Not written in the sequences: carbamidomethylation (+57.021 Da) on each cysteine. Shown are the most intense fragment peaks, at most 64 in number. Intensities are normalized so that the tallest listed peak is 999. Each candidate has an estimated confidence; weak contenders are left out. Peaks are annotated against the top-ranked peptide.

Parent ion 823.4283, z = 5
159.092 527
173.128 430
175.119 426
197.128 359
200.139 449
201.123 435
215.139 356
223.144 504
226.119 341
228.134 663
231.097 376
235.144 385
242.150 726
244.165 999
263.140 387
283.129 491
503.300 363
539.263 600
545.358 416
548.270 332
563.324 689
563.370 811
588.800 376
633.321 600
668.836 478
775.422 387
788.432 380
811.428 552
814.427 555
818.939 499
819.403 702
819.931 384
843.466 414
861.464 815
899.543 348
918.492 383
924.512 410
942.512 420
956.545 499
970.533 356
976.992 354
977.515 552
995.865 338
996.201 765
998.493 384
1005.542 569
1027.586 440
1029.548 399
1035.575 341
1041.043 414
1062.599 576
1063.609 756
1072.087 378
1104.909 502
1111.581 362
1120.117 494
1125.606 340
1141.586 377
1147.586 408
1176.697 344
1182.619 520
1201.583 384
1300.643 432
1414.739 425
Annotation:
- 244.165: y2 +PK
- 811.428: y7
- 1201.583: y10 +QDF
- 1300.643: y11 +V
- 1041.043: y18^2+
- 1182.619: y21^2+ +LAV
- 995.865: y28^3+
- 1029.548: y29^3+ +T
- 996.201: y28^3+ isotope
Best match: NAQTEIQQNTGSAVLGHLAVGFTYAKLVQDFSITHEPK
P(correct): 0.60
Measured neutral mass: 4112.105 Da

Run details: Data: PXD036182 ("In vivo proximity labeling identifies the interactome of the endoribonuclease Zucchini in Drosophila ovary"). The sample was prepared from Drosophila melanogaster. Recorded for this sample: material: ovary; genotype: transgenic Zucchini-TurboID; treatment: bait: Zucchini-TurboID; extract: streptavidin-enriched biotinylated peptides. Enzyme: trypsin. The spectra come from Orbitrap Eclipse, and fragmentation was by HCD.